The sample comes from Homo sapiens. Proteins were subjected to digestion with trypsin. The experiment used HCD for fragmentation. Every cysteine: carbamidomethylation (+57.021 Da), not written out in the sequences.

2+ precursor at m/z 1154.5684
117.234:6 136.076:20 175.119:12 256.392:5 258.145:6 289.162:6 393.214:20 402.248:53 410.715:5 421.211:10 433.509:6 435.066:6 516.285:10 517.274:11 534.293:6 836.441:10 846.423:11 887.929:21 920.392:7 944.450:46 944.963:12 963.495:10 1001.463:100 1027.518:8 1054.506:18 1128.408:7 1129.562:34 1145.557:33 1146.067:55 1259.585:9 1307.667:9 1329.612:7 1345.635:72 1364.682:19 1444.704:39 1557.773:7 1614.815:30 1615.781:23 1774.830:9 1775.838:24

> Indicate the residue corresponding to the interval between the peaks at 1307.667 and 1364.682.
The residue matching the gap of 57.015 is glycine (G), residue mass 57.021.

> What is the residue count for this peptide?
Residues: 21.

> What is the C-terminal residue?
Arginine [R].

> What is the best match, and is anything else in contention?
SLGYLCGLVSEKGPNSEDLNR
Certainty: near certain, 99%

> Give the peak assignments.
175.119 → y1 +R
289.162 → y2 +N
402.248 → y3 +L
517.274 → y4 +D
944.450 → y8
1001.463 → y9 +G
1129.562 → y10 +K
1345.635 → y12 +SE
1444.704 → y13 +V
1557.773 → y14 +L
1614.815 → y15 +G
1774.830 → y16 +C
887.929 → y16++
1054.506 → y19++ +GYL
258.145 → b3 +SLG
421.211 → b4 +Y
534.293 → b5 +L
963.495 → b9
1307.667 → b12 +SEK
1364.682 → b13 +G
516.285 → b5-H2O
846.423 → b8-H2O
393.214 → a4
1145.557 → parent-H2O++
1146.067 → parent-NH3++
136.076 → imm Y

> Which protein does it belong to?
Trafficking protein particle complex subunit 10 (TRAPPC10, P48553), residues 398 to 418.

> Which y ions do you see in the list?
y1, y2, y3, y4, y8, y9, y10, y12, y13, y14, y15, y16 and y19.